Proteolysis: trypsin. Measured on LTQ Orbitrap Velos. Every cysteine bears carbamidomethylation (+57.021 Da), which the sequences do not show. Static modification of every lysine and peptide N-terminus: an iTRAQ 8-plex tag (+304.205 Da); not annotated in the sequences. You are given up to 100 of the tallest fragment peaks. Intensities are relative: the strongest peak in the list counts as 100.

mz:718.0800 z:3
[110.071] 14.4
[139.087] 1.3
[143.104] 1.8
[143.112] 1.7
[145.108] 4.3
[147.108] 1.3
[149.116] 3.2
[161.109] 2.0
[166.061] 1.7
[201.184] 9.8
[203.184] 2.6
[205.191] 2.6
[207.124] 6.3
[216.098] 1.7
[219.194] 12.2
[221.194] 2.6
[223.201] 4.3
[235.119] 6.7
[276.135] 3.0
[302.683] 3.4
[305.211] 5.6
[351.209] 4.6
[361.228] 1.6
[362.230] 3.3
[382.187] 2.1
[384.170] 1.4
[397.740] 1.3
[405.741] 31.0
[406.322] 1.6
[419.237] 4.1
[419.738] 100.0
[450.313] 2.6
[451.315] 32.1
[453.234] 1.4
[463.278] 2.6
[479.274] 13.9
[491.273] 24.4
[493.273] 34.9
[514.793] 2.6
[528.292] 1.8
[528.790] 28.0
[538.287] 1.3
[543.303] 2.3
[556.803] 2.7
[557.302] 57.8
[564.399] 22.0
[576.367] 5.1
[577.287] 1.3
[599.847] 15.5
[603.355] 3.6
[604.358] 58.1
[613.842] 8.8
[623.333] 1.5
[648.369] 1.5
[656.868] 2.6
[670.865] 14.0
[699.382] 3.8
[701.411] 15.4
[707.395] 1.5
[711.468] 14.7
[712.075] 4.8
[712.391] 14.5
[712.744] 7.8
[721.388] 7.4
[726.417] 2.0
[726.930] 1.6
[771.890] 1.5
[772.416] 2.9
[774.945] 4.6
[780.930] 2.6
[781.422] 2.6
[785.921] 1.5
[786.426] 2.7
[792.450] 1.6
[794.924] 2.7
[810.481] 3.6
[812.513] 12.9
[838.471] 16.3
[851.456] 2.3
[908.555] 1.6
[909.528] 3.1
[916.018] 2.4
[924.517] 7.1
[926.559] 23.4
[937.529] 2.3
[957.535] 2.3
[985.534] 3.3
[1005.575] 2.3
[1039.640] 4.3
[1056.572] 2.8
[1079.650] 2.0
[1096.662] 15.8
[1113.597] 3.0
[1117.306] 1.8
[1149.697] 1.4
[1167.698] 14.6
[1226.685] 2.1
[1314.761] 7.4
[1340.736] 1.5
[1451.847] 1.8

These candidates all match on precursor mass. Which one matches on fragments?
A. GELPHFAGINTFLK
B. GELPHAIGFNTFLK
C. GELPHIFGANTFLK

A (GELPHFAGINTFLK). For the b and y ions, the match counts are 30 for A, 22 for B and 22 for C.

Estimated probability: 0.99
Ion assignments:
mz,ion
110.071,imm H
207.124,int. PH-CO
216.098,int. NT
235.119,int. PH
276.135,int. FAG
305.211,tag ion
362.230,b1
382.187,int. PHF
419.738,b5^2
451.315,y1
463.278,a2
491.273,b2
493.273,b6^2
528.790,b7^2
557.302,b8^2
564.399,y2
576.367,a3
604.358,b3
613.842,b9^2
670.865,b10^2
701.411,b4
711.468,y3
712.075,p-H2O^3
712.391,b11-H2O^2
721.388,b11^2
726.417,y10^2
774.945,y11^2
785.921,b12-H2O^2
786.426,b12-H2O^2+i
794.924,b12^2
812.513,y4
838.471,b5
851.456,b13^2
908.555,y5-H2O
909.528,y5-NH3
926.559,y5
985.534,b6
1039.640,y6
1056.572,b7
1096.662,y7
1113.597,b8
1149.697,y8-H2O
1167.698,y8
1226.685,b9
1314.761,y9
1340.736,b10